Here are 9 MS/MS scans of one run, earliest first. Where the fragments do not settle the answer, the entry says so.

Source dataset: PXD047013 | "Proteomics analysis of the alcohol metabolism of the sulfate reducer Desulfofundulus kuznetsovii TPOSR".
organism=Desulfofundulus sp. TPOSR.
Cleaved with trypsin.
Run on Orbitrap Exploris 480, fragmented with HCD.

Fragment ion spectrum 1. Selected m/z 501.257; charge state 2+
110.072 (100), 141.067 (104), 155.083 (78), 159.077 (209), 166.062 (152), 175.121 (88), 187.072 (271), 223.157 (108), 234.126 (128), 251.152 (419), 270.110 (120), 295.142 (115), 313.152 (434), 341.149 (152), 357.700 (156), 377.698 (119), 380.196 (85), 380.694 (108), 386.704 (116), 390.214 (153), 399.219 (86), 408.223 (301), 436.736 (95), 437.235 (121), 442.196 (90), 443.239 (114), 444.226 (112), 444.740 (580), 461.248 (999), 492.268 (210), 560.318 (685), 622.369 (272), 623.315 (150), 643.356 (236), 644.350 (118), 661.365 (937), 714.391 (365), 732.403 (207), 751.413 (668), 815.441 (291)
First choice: GETAT[-18.0106]VANTR (confidence 0.50); alternatively GET[-18.0106]ATVANTR (confidence 0.40)
The site of the modification is ambiguous.
From protein: Thiamine thiazole synthase (thi4, A0A1M6K7G9)
Marked peaks for the leading candidate: y4 at 461.248 | y5 at 560.318 | y7 at 714.391 | y8^2 at 408.223 | y8 at 815.441 | b2 at 187.072 | y6 at 643.356 | a2 at 159.077 | y7^2 at 357.700 | y3 at 390.214 | b4-H2O at 341.149 | b3-H2O at 270.110 | y4-H2O at 443.239 | y4-NH3 at 444.226 | b5 at 442.196 | y1 at 175.121 | y8-H2O^2 at 399.219 | int AT[-18.0106] at 155.083

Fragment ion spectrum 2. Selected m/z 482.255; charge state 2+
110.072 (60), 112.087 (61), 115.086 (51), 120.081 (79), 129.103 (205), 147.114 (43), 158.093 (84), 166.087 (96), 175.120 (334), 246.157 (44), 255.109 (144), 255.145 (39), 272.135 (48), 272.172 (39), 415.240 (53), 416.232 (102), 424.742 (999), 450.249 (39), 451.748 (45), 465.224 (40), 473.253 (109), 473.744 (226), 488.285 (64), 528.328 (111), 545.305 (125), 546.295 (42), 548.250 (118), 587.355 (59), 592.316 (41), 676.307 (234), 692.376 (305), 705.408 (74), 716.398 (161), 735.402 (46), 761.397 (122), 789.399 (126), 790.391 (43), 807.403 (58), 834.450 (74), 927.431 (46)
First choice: VM[+15.9949]EVIEAR at M+1 (confidence 0.95)
Intensity explained: 17% | From protein: Adenine deaminase (ade, A0A1M6IH43)
Marked peaks: y1 at 175.120 | y6 at 716.398 | y1-NH3 at 158.093 | y4 at 488.285 | imm(R-NH3) at 112.087 | y5 at 587.355 | y2 at 246.157

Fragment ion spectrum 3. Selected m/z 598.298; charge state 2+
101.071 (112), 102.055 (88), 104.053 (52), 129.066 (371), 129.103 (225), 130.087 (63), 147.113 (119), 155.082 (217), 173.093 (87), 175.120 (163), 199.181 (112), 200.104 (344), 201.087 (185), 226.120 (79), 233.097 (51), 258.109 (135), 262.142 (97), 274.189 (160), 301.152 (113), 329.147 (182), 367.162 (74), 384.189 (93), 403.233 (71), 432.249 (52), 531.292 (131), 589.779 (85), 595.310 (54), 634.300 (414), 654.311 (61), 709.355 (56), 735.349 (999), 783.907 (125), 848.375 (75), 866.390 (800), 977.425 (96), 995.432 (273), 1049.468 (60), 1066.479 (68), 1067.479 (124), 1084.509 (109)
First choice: KNN[-17.0265]FNYGLDK (confidence 0.25); alternatively KN[-17.0265]NFNYGLDK (confidence 0.15)
The site of the modification is ambiguous.
Marked peaks for the leading candidate: y1-H2O at 129.103 | y9 at 1067.479 | y1 at 147.113 | y2 at 262.142 | precursor-NH3^2 at 589.779 | b2-NH3 at 226.120 | y1-NH3 at 130.087 | b9 at 1049.468 | y6 at 709.355 | y5 at 595.310 | y4 at 432.249

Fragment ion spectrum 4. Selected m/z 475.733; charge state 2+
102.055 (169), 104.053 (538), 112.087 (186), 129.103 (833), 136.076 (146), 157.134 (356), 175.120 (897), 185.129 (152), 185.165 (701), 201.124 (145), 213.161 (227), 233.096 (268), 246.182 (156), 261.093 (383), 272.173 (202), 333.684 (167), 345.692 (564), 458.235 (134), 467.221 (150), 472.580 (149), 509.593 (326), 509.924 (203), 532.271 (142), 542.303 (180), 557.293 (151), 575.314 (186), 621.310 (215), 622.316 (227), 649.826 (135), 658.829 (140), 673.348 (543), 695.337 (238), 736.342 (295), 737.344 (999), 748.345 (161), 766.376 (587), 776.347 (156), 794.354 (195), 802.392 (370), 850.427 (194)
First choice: unassigned

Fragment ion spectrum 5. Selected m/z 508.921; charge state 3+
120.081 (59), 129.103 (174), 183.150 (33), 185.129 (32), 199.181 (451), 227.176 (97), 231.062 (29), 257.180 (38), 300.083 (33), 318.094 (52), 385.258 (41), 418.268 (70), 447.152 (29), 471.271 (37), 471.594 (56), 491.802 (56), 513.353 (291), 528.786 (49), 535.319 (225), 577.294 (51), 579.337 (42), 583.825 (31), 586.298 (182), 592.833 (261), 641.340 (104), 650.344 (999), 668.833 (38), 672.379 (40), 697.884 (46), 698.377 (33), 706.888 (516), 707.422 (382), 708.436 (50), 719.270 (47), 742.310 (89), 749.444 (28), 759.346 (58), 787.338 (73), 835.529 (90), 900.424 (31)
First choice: STFDEITKTEPEK (confidence 0.55)
Marked peaks: y10-H2O^2 at 586.298 | y1-H2O at 129.103 | imm(F) at 120.081 | y9-H2O^2 at 528.786 | y11^2 at 668.833

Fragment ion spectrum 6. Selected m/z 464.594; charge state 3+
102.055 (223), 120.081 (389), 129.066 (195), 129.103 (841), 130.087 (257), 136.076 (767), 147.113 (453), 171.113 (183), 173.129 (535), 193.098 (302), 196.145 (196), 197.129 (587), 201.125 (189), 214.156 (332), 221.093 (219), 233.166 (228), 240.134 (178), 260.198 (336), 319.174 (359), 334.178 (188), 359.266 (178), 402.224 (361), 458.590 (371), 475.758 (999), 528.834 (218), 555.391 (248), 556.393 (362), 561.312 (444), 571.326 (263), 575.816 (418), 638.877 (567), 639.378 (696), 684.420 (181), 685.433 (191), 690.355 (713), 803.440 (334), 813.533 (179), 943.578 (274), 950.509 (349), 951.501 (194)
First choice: not identified

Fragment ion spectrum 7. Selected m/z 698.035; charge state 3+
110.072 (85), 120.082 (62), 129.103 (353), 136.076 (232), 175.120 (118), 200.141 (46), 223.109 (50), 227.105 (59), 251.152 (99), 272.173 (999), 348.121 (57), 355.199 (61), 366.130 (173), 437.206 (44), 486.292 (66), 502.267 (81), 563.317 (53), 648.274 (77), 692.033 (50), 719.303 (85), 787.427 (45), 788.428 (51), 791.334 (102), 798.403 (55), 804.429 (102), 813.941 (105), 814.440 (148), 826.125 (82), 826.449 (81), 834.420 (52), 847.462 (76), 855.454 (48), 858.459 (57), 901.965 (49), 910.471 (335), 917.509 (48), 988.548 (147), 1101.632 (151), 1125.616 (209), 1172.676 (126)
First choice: IREIYELAIAKGMESDPR at M+1 (confidence 0.90)
Intensity explained: 51% | From protein: Putative GTP cyclohydrolase 1 type 2, NIF3 family (SAMN02745219_01371, A0A1M6F5F7)
Marked peaks: y2 at 272.173 | b16^2 at 910.471 | imm(Y) at 136.076 | b9 at 1101.632 | b8 at 988.548 | b10 at 1172.676 | y1 at 175.120 | b6 at 804.429 | y7 at 791.334 | precursor-NH3^3 at 692.033 | b16-NH3^2 at 901.965 | b7 at 917.509 | int AK at 200.141

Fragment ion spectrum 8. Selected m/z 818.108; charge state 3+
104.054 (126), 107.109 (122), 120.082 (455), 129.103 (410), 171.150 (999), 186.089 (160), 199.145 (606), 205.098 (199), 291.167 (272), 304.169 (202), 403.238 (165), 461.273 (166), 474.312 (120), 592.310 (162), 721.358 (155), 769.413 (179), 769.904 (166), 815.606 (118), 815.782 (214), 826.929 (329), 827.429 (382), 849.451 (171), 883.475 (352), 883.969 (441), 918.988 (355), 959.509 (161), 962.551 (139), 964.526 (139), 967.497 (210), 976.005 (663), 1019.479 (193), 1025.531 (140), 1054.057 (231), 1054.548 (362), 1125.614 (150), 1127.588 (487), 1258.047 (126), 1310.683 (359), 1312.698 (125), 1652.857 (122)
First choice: unidentified

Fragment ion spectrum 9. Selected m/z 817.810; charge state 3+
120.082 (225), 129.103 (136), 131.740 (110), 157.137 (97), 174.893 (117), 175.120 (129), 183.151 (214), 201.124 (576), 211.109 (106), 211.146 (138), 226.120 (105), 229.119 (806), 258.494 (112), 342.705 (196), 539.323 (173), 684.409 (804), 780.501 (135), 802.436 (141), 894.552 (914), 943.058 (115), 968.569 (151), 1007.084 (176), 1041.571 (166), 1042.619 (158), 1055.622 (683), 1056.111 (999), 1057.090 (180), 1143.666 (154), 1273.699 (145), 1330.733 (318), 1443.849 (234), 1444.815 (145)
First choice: EVLPGASILKLGMTFPLPQ[+0.9840]GLIR (confidence 0.80)
Marked peaks: y8 at 894.552 | b2 at 229.119 | y6 at 684.409 | y20^2 at 1055.622 | a2 at 201.124 | y12 at 1330.733 | imm(F) at 120.082 | int LP-CO at 183.151 | y6^2 at 342.705 | y19^2 at 1007.084 | int PGASIL at 539.323 | y11 at 1273.699 | int LP at 211.146 | y1 at 175.120 | y17^2 at 943.058 | b2-H2O at 211.109 | int PGA at 226.120